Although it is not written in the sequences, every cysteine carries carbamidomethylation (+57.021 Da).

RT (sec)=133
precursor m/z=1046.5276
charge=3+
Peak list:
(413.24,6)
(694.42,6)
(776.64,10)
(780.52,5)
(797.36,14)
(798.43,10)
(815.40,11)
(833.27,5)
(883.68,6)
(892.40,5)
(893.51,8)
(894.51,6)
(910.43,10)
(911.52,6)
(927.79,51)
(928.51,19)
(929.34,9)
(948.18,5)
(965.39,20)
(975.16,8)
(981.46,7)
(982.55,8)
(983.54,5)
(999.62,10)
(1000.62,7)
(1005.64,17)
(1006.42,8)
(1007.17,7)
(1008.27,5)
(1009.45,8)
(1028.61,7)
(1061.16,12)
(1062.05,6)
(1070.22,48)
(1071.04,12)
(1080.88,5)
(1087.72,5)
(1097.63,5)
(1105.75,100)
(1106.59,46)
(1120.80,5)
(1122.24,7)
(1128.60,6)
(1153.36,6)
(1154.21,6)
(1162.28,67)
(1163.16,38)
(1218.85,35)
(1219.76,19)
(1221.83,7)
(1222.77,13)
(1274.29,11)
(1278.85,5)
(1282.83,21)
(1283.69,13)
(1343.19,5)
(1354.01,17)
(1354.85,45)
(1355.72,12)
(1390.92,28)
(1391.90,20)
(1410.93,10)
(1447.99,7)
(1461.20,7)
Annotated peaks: 1009.45 -> y9; 776.64 -> y14++; 833.27 -> y15++; 883.68 -> y16++; 948.18 -> y17++; 1005.64 -> y18++; 1070.22 -> y19++; 1105.75 -> y20++; 1162.28 -> y21++; 1218.85 -> y22++; 1282.83 -> y23++; 1354.01 -> y24++; 1410.93 -> y25++; 1461.20 -> y26++; 815.40 -> b7; 928.51 -> b8; 999.62 -> b9; 1128.60 -> b10; 1061.16 -> y19-H2O++; 413.24 -> b4-H2O; 797.36 -> b7-H2O; 910.43 -> b8-H2O; 981.46 -> b9-H2O; 982.55 -> b9-NH3; 929.34 -> b8 isotope; 983.54 -> b9-NH3 isotope; 1000.62 -> b9 isotope
Rank 1: SETIE(+14.02)QLIAEDETLDANELGEILHAIEK (prob. 0.90)
PTMs: methylation on E5
Share of listed intensity explained: 50%
Cleavages seen: 14 of 27
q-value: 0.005
Measured neutral mass: 3136.561 Da

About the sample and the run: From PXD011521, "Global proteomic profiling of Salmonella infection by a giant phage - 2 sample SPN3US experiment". Digestion protease: trypsin. Analysis was carried out on LTQ Orbitrap Velos. The fragment scans are low resolution (about ±0.5 m/z).